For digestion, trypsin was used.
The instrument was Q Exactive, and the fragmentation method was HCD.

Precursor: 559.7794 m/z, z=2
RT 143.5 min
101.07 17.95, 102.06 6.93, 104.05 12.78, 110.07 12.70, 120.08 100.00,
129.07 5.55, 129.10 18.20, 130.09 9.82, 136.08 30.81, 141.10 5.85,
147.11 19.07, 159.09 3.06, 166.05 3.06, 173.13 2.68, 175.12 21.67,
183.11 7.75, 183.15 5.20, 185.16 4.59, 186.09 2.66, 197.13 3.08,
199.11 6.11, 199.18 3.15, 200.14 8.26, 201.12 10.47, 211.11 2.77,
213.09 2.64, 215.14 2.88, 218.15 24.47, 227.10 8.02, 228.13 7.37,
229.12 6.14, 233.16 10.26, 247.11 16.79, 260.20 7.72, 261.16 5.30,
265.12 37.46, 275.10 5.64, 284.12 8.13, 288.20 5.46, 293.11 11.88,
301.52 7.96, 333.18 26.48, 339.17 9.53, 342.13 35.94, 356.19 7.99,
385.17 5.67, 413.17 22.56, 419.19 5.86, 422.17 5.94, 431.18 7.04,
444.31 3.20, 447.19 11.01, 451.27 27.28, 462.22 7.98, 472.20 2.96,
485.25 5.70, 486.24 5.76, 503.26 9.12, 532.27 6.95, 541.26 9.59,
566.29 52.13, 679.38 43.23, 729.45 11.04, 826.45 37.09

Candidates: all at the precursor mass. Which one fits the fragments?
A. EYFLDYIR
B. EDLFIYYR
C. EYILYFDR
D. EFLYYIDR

Chosen: A (EYFLDYIR).

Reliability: almost certain, 99%
Annotated peaks: y(1) at 175.12; y(2) at 288.20; y(3) at 451.27; y(4) at 566.29; y(5) at 679.38; y(6) at 826.45; b(2) at 293.11; b(2)-H2O at 275.10; b(3)-H2O at 422.17; a(1) at 102.06; a(2) at 265.12; int(LD-CO) at 201.12; int(LD) at 229.12; int(FL-CO) at 233.16; int(FL) at 261.16; imm(F) at 120.08; imm(Y) at 136.08